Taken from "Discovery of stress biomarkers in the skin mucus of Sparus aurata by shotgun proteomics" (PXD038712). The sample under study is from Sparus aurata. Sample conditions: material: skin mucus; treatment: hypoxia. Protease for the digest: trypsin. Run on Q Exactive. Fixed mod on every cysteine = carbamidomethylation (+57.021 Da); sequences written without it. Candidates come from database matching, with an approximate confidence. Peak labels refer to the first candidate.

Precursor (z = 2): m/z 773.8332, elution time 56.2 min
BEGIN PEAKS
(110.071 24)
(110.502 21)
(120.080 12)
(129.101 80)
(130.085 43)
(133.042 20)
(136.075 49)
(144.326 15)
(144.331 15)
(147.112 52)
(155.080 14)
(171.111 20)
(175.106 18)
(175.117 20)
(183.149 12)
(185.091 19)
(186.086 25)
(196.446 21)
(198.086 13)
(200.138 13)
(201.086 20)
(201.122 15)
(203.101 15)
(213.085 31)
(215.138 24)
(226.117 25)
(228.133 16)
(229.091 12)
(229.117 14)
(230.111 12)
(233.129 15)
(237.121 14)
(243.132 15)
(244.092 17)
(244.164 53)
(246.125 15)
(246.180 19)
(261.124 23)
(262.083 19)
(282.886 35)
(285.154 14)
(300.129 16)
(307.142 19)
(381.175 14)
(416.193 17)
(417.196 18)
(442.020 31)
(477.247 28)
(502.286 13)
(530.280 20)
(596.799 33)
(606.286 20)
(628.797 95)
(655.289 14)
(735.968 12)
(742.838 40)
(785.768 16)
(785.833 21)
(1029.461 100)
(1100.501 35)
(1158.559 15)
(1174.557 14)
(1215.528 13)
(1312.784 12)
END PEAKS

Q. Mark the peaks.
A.
129.101,y1-H2O
130.085,y1-NH3
133.042,imm C(cam)
136.075,imm Y
147.112,y1
186.086,b2
300.129,b3
307.142,y2
477.247,y4
606.286,y5
1029.461,y8
1100.501,y9

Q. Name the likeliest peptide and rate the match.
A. ANNM(ox)APYYEGLCK
Match confidence: secure, 99%

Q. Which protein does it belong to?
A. 26S proteasome non-ATPase regulatory subunit 6 (PSMD6, A0A671UKP9), residues 68 to 80.

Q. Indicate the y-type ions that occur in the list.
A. y1, y2, y4, y5, y8 and y9.